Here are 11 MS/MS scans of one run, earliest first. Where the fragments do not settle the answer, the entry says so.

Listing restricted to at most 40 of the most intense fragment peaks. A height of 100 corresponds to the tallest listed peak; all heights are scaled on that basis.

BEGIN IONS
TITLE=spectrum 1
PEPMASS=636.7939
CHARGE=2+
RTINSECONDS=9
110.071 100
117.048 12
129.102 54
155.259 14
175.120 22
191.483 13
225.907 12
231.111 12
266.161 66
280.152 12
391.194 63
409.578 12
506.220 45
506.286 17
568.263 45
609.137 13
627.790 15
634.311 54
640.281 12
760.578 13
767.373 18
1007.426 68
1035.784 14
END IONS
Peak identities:
| m/z | ion |
|---|---|
| 110.07 | Imm-H |
| 175.12 | y1 |
| 266.16 | b2 |
| 391.19 | y3 |
| 506.22 | y4 |
| 568.26 | y9++ |
| 627.79 | p-H2O++ |
| 634.31 | y5 |
| 767.37 | b6 |
| 1007.43 | y8 |
Peptide call: HKEEDKN(deam)SER
Confidence: secure, 99%
Molecular formula: C50H81N17O22
Theoretical neutral mass: 1271.5742 Da
Explained intensity: 70%

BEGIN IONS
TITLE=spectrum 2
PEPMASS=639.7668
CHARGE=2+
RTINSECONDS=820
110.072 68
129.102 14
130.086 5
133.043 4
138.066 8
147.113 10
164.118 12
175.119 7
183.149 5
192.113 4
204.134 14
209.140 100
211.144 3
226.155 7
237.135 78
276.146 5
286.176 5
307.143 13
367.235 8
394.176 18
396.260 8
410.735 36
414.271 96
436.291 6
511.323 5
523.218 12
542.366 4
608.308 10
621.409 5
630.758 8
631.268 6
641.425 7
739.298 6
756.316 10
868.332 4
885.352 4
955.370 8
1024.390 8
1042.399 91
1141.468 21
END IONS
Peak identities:
| m/z | ion |
|---|---|
| 110.07 | Imm-H |
| 129.10 | y1-H2O |
| 130.09 | y1-NH3 |
| 133.04 | Imm-C(cam) |
| 147.11 | y1 |
| 209.14 | a2 |
| 237.14 | b2 |
| 307.14 | y2 |
| 394.18 | y3 |
| 523.22 | y4 |
| 630.76 | p-H2O++ |
| 739.30 | y6 |
| 756.32 | b7 |
| 868.33 | y7 |
| 885.35 | b8 |
| 955.37 | y8 |
| 1024.39 | y9-H2O |
| 1042.40 | y9 |
| 1141.47 | y10 |
Peptide call: HVSSETDESC(cam)K
Confidence: secure, 99%
Molecular formula: C49H79N15O23S
Theoretical neutral mass: 1277.5194 Da
Explained intensity: 65%

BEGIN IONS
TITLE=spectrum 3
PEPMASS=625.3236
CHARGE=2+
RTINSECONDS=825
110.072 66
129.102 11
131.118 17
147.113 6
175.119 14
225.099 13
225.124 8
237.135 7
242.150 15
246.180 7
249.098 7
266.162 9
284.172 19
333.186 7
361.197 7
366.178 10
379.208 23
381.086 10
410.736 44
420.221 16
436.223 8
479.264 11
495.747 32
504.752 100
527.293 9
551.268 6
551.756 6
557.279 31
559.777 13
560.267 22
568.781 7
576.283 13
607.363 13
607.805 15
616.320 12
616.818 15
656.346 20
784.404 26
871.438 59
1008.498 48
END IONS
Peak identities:
| m/z | ion |
|---|---|
| 110.07 | Imm-H |
| 175.12 | y1 |
| 225.10 | int. HS |
| 225.12 | b2-NH3 |
| 237.14 | int. VH |
| 242.15 | b2 |
| 333.19 | y3 |
| 361.20 | b3-H2O |
| 379.21 | b3 |
| 420.22 | y4 |
| 436.22 | y8++ |
| 495.75 | y9-H2O++ |
| 504.75 | y9++ |
| 557.28 | y5 |
| 559.78 | y10-H2O++ |
| 560.27 | y10-NH3++ |
| 568.78 | y10++ |
| 616.32 | p-H2O++ |
| 616.82 | p-H2O++ isotope |
| 656.35 | y6 |
| 784.40 | y7 |
| 871.44 | y8 |
| 1008.50 | y9 |
Peptide call: LQHSQVHSSAR
Confidence: secure, 99%
Molecular formula: C51H84N20O17
Theoretical neutral mass: 1248.6323 Da
Explained intensity: 73%

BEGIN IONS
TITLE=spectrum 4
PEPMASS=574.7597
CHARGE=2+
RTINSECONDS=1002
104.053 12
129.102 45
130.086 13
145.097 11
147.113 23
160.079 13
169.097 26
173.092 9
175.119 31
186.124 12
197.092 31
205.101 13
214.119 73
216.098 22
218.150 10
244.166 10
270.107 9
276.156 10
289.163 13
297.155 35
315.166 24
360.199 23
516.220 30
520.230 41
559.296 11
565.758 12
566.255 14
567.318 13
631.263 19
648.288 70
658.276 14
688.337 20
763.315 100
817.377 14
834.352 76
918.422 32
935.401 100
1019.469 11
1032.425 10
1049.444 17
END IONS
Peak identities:
| m/z | ion |
|---|---|
| 145.10 | int. TA-CO |
| 173.09 | int. TA |
| 175.12 | y1 |
| 186.12 | a2 |
| 197.09 | b2-NH3 |
| 214.12 | b2 |
| 216.10 | int. NT |
| 289.16 | y2 |
| 297.16 | b3-H2O |
| 315.17 | b3 |
| 360.20 | y3 |
| 516.22 | y9-H2O++ |
| 520.23 | y4 |
| 565.76 | p-H2O++ |
| 566.26 | p-H2O++ isotope |
| 631.26 | y5-NH3 |
| 648.29 | y5 |
| 763.32 | y6 |
| 834.35 | y7 |
| 935.40 | y8 |
| 1032.43 | y9-NH3 |
| 1049.44 | y9 |
Peptide call: VNTADQC(cam)ANR
Confidence: secure, 99%
Molecular formula: C43H73N17O18S
Theoretical neutral mass: 1147.5040 Da
Explained intensity: 72%

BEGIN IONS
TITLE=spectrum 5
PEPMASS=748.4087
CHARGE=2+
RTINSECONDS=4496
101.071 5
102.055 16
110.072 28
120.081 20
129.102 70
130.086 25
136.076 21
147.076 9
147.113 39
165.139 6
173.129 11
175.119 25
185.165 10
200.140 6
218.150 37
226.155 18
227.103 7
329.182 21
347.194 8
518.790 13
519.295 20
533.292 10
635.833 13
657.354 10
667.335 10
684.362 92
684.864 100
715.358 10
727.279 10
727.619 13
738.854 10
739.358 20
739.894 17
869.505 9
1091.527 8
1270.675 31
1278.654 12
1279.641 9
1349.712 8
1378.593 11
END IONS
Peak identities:
| m/z | ion |
|---|---|
| 129.10 | y1-H2O |
| 130.09 | y1-NH3 |
| 147.11 | y1 |
| 200.14 | y2-H2O |
| 218.15 | y2 |
| 226.16 | b2 |
| 329.18 | y3-H2O |
| 347.19 | y3 |
| 533.29 | y5 |
| 635.83 | y12++ |
| 684.36 | y13++ |
| 684.86 | y13++ isotope |
| 739.89 | p-NH3++ |
| 1270.68 | y12 |
| 1278.65 | b12 |
| 1349.71 | b13 |
Peptide call: KPPLLNNADSVQ(deam)AK
Confidence: probable, 90%
Molecular formula: C65H110N18O22
Theoretical neutral mass: 1494.8042 Da
Explained intensity: 62%

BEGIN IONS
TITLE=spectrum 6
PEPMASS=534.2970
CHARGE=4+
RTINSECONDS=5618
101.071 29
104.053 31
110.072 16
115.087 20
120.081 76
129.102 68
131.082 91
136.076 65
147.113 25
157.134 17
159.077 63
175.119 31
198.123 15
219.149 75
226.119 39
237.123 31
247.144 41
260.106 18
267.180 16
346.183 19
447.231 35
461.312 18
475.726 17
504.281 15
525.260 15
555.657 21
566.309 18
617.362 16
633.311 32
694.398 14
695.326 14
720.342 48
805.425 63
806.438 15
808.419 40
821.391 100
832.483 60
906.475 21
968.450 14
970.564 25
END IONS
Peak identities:
| m/z | ion |
|---|---|
| 101.07 | Imm-Q |
| 110.07 | Imm-H |
| 120.08 | Imm-F |
| 129.10 | y1-H2O |
| 131.08 | a2 |
| 147.11 | y1 |
| 159.08 | b2 |
| 461.31 | y4 |
| 566.31 | int. PAFHL |
| 832.48 | y15++ |
| 970.56 | y9 |
Peptide call: SASPQPAFHLKPDTPVSVKK
Confidence: probable, 90%
Molecular formula: C97H156N26O28
Theoretical neutral mass: 2133.1582 Da
Explained intensity: 35%

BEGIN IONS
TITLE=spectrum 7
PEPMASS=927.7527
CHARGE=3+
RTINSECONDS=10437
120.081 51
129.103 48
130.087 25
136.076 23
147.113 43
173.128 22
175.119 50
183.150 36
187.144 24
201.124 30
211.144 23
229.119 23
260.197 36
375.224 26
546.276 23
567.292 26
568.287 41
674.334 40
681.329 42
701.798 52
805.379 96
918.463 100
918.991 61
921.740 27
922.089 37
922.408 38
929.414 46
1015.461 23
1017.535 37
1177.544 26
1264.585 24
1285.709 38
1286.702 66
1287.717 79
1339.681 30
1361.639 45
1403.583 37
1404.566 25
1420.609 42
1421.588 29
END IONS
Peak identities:
| m/z | ion |
|---|---|
| 120.08 | Imm-F |
| 175.12 | y1 |
| 201.12 | int. EV-CO |
| 229.12 | int. EV |
| 546.28 | y4 |
| 674.33 | y5 |
| 681.33 | y11++ |
| 701.80 | b12-H2O++ |
| 805.38 | y6 |
| 918.46 | y7 |
| 921.74 | p-H2O+++ |
| 922.09 | p-NH3+++ |
| 1015.46 | b8-NH3 |
| 1017.54 | y8 |
| 1177.54 | y9 |
| 1264.59 | y10 |
| 1361.64 | y11 |
| 1403.58 | b12-NH3 |
| 1420.61 | b12 |
Peptide call: QEVEERFNESGDPSC(cam)VIMQNWAR
Confidence: probable, 90%
Molecular formula: C116H177N35O41S2
Theoretical neutral mass: 2780.2283 Da
Explained intensity: 51%

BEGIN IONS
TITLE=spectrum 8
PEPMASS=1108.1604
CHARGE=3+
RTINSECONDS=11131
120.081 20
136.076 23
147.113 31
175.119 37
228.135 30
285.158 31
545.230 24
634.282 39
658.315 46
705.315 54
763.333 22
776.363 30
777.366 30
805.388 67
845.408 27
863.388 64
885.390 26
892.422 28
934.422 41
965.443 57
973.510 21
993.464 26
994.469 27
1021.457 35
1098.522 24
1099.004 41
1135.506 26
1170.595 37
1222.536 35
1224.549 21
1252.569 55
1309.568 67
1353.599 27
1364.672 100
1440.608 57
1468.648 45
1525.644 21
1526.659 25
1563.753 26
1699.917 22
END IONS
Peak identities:
| m/z | ion |
|---|---|
| 120.08 | Imm-F |
| 147.11 | y1 |
| 545.23 | b5 |
| 634.28 | y6 |
| 658.32 | b6 |
| 705.32 | y7 |
| 763.33 | b14++ |
| 776.36 | y8 |
| 777.37 | y8 isotope |
| 805.39 | b7 |
| 863.39 | y9 |
| 885.39 | b16++ |
| 892.42 | b8 |
| 934.42 | y10 |
| 993.46 | b9 |
| 994.47 | b9 isotope |
| 1021.46 | y11 |
| 1135.51 | y12 |
| 1222.54 | y13 |
| 1252.57 | b11 |
| 1309.57 | y14 |
| 1353.60 | b12 |
| 1440.61 | y15 |
| 1468.65 | b13 |
| 1525.64 | b14 |
| 1526.66 | b14 isotope |
Peptide call: RGSDELFSTC(cam)VTN(deam)GPFIMSSNSASAANGNDSK
Confidence: secure, 99%
Molecular formula: C135H212N40O54S2
Theoretical neutral mass: 3321.4514 Da
Explained intensity: 66%

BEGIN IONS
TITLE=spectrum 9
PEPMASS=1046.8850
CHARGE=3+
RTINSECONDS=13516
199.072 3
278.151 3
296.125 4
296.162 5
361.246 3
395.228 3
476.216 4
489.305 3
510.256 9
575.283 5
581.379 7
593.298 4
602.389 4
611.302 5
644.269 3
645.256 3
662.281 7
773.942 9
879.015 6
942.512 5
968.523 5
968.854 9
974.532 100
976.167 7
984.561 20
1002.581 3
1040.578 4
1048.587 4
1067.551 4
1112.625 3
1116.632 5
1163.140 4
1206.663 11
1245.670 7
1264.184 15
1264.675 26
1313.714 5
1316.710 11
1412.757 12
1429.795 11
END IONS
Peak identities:
| m/z | ion |
|---|---|
| 199.07 | b2-H2O |
| 278.15 | int. PPT-H2O |
| 296.13 | b3-H2O |
| 296.16 | int. PPT |
| 395.23 | int. PPTV |
| 510.26 | int. PPTVD |
| 581.38 | y5 |
| 593.30 | b6-H2O |
| 611.30 | b6 |
| 773.94 | y13++ |
| 879.02 | y15++ |
| 974.53 | y26+++ |
| 984.56 | y17++ |
| 1048.59 | y18++ |
| 1067.55 | y9 |
| 1112.63 | y19++ |
| 1163.14 | y20++ |
| 1206.66 | y21++ |
| 1264.18 | y22++ |
| 1264.68 | y22++ isotope |
| 1313.71 | y23++ |
| 1412.76 | y25++ |
Peptide call: ESPPTVDSTQQPNPLPLRLPEMEPLVPR via the M+1 peak
Confidence: probable, 90%
Molecular formula: C138H225N37O44S
Theoretical neutral mass: 3136.6227 Da
Explained intensity: 72%

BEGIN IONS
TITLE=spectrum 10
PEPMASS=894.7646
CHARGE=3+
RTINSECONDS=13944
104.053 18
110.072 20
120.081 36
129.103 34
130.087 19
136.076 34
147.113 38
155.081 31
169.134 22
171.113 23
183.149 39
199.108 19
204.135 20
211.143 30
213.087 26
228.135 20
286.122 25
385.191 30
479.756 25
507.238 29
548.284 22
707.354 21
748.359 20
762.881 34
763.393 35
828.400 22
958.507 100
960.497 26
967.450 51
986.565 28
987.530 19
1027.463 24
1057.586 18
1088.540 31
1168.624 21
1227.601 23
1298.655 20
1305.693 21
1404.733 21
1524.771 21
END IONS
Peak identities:
| m/z | ion |
|---|---|
| 104.05 | Imm-M |
| 129.10 | y1-H2O |
| 130.09 | y1-NH3 |
| 147.11 | y1 |
| 228.14 | int. VGA |
| 479.76 | y8++ |
| 748.36 | y6 |
| 762.88 | y14++ |
| 828.40 | y15++ |
| 958.51 | y8 |
| 1027.46 | b12 |
| 1168.62 | y10 |
| 1524.77 | y14 |
Peptide call: AADDGEGIVGAAMPDSGPLPLLQDMNK
Confidence: uncertain, 60%

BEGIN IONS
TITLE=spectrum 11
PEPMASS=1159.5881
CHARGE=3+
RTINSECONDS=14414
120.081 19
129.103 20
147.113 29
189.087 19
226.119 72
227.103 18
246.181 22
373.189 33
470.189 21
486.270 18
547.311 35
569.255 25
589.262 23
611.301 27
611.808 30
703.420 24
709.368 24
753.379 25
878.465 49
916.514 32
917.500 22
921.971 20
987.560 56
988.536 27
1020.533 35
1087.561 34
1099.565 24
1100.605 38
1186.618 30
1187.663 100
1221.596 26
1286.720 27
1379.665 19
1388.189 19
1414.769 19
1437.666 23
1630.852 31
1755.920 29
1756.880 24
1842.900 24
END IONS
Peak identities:
| m/z | ion |
|---|---|
| 120.08 | Imm-F |
| 129.10 | y1-H2O |
| 147.11 | y1 |
| 189.09 | a2 |
| 226.12 | int. PQ |
| 227.10 | int. EP |
| 246.18 | y2 |
| 373.19 | int. PQF |
| 470.19 | int. PEDQ |
| 486.27 | int. PQFI |
| 547.31 | y5 |
| 569.26 | int. PEDQV |
| 589.26 | b5 |
| 878.47 | y16++ |
| 916.51 | y8 |
| 921.97 | y17++ |
| 987.56 | y9 |
| 1187.66 | y11 |
| 1286.72 | y12 |
| 1414.77 | y13 |
| 1437.67 | b13 |
| 1755.92 | y16 |
Peptide call: SEPQFIQLDAHGNPVSPEDQVSLAQQISDVVK via the M+1 peak
Confidence: probable, 90%
Molecular formula: C151H239N41O53
Theoretical neutral mass: 3474.7267 Da
Explained intensity: 60%

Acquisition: Organism(s): Homo sapiens. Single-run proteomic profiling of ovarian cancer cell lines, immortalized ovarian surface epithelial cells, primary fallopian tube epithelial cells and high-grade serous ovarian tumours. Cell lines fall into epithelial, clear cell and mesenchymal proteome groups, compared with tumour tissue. Experimental condition: material: cell line; strain: A2780. Proteins were digested with trypsin. Frag. method: HCD.